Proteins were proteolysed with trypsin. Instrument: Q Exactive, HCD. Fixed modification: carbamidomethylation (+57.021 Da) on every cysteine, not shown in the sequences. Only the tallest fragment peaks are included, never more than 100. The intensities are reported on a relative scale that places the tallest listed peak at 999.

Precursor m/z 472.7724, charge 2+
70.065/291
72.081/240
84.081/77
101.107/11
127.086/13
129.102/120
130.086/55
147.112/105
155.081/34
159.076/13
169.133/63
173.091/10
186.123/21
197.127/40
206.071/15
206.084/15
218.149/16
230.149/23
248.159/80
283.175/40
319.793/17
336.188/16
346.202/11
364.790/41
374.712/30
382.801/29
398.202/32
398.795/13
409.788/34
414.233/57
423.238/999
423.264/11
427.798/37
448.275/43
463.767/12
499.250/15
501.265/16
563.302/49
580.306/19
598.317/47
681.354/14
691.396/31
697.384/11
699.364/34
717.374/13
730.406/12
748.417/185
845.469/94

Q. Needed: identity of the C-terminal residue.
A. Lysine, symbol K.

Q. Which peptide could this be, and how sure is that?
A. VPGKDTVTK, 99%

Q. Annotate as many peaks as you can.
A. 147.112 is y1, 248.159 is y2, 448.275 is y4, 563.302 is y5, 691.396 is y6, 346.202 is y6^2+, 748.417 is y7, 374.712 is y7^2+, 845.469 is y8, 423.238 is y8^2+, 197.127 is b2, 598.317 is b6, 697.384 is b7, 129.102 is y1-H2O, 130.086 is y1-NH3, 230.149 is y2-H2O, 730.406 is y7-H2O, 414.233 is y8-H2O^2+, 580.306 is b6-H2O, 169.133 is a2, 463.767 is parent-H2O^2+, 127.086 is internal PG-CO, 155.081 is internal PG, 186.123 is internal GK, 283.175 is internal PGK, 398.202 is internal PGKD, 499.250 is internal PGKDT, 70.065 is imm P, 72.081 is imm V, 84.081 is imm K-NH3, 101.107 is imm K

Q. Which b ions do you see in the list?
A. b2, b6 and b7.